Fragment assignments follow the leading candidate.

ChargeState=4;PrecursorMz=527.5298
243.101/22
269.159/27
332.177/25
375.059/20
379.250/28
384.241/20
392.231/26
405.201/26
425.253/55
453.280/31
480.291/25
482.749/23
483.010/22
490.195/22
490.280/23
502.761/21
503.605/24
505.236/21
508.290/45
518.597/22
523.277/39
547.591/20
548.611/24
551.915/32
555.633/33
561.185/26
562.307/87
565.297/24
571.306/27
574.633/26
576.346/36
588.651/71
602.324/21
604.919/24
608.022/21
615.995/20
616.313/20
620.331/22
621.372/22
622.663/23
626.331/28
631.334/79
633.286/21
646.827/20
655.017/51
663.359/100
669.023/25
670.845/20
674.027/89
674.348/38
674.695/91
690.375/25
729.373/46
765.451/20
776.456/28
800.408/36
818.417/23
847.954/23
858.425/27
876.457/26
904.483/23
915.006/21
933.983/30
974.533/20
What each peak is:
y2 +LH	269.159
y4 +GV	425.253
y5 +H	562.307
y6 +T	663.359
y6(2+)	332.177
y7 +L	776.456
y13(3+)	503.605
y14(3+) +R	555.633
y15(3+) +V	588.651
y16(3+) +Q	631.334
y17(3+) +A	655.017
y18(3+) +G	674.027
y9-NH3(2+)	508.290
precursor-NH3(4+)	523.277
internal KLTH	480.291
Putative peptide: SGAQVRMVDMQKLTHGVLH, 0.99
Elemental formula: C89H151N29O26S2; Monoisotopic mass: 2106.0826 Da; Precursor error: +3.5 ppm; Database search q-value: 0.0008; Order not shown by the fragments: M7-K12, G16-V17, L18-H19

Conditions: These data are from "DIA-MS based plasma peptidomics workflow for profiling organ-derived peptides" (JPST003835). Taxonomy: Mus musculus. Conditions of this sample: material: pancreas; extract: endogenous peptide extract. Prep note: protease digestion skipped. Spectra from timsTOF HT.